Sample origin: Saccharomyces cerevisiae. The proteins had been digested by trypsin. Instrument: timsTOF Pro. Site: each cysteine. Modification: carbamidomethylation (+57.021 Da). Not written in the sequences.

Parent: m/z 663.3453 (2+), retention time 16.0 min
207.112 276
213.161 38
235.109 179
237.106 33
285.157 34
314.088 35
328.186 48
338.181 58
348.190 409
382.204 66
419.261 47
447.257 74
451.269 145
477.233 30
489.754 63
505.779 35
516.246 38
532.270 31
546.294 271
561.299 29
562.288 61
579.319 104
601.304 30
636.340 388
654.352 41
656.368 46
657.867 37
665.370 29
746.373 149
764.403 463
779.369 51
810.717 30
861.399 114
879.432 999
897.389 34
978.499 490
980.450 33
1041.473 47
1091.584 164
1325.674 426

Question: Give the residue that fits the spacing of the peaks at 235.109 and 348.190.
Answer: Difference 113.081, in line with leucine or isoleucine (L/I) (residue mass 113.084).

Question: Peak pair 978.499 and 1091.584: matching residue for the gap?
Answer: They sit 113.085 apart, and that matches leucine or isoleucine (L/I) (residue mass 113.084).

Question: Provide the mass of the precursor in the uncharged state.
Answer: M = (m/z − 1.00728) × 2 = 1324.676 Da.

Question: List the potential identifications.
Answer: SFIVDQGQIYR 99%

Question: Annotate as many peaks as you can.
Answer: 207.112 -> a2, 213.161 -> internal-IV, 235.109 -> b2, 328.186 -> internal-IVD, 338.181 -> y2, 348.190 -> b3, 419.261 -> a4, 447.257 -> b4, 451.269 -> y3, 489.754 -> y8 2+, 546.294 -> y9 2+, 562.288 -> b5, 579.319 -> y4, 636.340 -> y5, 654.352 -> parent-H2O 2+, 764.403 -> y6, 879.432 -> y7, 978.499 -> y8, 1091.584 -> y9, 1325.674 -> parent

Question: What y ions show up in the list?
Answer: y2, y3, y4, y5, y6, y7, y8 and y9.

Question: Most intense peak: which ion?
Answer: The ion y7 gives the peak at m/z 879.432; it corresponds to the last 7 residues (DQGQIYR), charge 1+.

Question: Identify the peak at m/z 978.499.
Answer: m/z 978.499 is due to y8, that is, the last 8 residues (VDQGQIYR), charge 1+.

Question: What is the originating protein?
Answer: Imitation switch two complex protein 1 (ITC1, P53125), residues 208 to 218.